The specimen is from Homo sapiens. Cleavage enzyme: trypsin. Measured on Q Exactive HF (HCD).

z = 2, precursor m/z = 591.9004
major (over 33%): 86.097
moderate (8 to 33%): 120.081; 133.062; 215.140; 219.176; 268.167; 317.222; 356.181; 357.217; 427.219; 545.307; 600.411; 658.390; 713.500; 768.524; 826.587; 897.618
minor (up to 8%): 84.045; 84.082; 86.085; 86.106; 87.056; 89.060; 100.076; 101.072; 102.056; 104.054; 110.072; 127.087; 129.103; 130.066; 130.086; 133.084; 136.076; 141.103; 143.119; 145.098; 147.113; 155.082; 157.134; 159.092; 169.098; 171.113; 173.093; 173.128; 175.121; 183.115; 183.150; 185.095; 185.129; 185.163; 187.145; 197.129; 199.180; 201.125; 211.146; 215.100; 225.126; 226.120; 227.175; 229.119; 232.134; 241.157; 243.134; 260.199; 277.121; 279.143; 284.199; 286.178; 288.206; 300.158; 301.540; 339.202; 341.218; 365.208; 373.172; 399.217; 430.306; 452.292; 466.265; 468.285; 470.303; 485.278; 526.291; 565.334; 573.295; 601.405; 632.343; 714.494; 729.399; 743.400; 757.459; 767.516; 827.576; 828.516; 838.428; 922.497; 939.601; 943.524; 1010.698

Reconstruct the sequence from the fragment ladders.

The precursor m/z of 591.9004 at charge 2+ translates to a neutral mass of 1181.786 Da.

y series, read from the C-terminus, starting from water plus a proton (19.018):
y1 147.113: +128.095 = K
y2 260.199: +113.086 = L/I
y3 317.222: +57.023 = G
y4 430.306: +113.084 = L/I
y6 600.411: +170.105 = a gap that fits A + V, or G + L/I (order open)
y7 713.500: +113.089 = L/I
y8 826.587: +113.087 = L/I
y9 897.618: +71.031 = A
y10 1010.698: +113.080 = L/I
From: last y ion; to: whole peptide (MH+); difference: 172.10 = a gap that fits A + T (order open)

b series, N-terminal residue first, counted from a proton (1.007):
b2 173.093: +172.086 = a gap that fits A + T (order open)
b3 286.178: +113.085 = L/I
b4 357.217: +71.039 = A
b5 470.303: +113.086 = L/I

So far the sequence reads <172.086>LALL<170.105>LGLK, with masses in place of the unread parts. I and L are not distinguished.

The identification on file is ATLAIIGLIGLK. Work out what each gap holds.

172.086: AT, 172.085 by calculation
170.105: GL, 170.106 by calculation
Calculated mass 1181.775 Da; observed 1181.786 Da.

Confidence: secure, 99%
Peaks accounted for: 147.113 y1; 260.199 y2; 317.222 y3; 430.306 y4; 600.411 y6; 713.500 y7; 826.587 y8; 897.618 y9; 1010.698 y10; 173.093 b2; 286.178 b3; 357.217 b4; 470.303 b5; 129.103 y1-H2O; 130.086 y1-NH3; 155.082 b2-H2O; 268.167 b3-H2O; 339.202 b4-H2O; 452.292 b5-H2O; 145.098 a2; 284.199 internal IIG; 341.218 internal GLIG; 84.082 immonium K-NH3; 86.097 immonium L/I